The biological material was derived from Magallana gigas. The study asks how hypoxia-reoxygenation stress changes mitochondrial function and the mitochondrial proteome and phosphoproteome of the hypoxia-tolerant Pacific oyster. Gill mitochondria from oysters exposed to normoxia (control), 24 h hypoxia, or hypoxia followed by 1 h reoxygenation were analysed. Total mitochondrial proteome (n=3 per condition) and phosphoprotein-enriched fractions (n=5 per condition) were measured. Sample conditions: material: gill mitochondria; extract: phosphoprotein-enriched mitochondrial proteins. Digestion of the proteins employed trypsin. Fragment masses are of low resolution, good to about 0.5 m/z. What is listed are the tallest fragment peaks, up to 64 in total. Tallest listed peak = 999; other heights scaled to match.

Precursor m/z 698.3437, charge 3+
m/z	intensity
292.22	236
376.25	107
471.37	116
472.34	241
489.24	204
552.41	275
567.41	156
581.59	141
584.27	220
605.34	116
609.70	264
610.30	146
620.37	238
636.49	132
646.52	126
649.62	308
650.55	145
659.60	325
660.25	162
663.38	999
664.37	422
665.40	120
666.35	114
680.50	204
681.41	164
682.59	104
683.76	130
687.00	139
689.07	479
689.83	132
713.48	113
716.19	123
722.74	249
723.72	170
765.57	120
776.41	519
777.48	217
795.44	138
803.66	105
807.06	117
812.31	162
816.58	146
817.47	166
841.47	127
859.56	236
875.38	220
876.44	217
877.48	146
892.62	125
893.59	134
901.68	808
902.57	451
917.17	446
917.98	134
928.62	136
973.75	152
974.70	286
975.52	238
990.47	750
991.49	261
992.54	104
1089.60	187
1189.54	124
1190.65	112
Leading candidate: YKPTEEQQVDVLC[Propionamide]IDNK
Est. probability: 0.90
Other candidates: none in contention
Modified residues: propionamide on C13; Molecular formula: C90H145N23O32S; Calculated monoisotopic mass: 2092.0147 Da; Intensity explained: 47%; Backbone bonds with an ion: 9 of 16
Fragment annotation: 292.22 (b2), 376.25 (y3), 472.34 (b4-H2O or y4-NH3), 489.24 (y4), 552.41 (b9^2), 609.70 (b10^2 or y10^2), 659.60 (b11^2), 663.38 (y5), 664.37 (y5 13C), 716.19 (b12^2), 776.41 (y6), 777.48 (y6 13C), 859.56 (b14^2), 875.38 (y7), 901.68 (y15^2), 917.17 (b15^2), 990.47 (y8), 991.49 (y8 13C), 1089.60 (y9)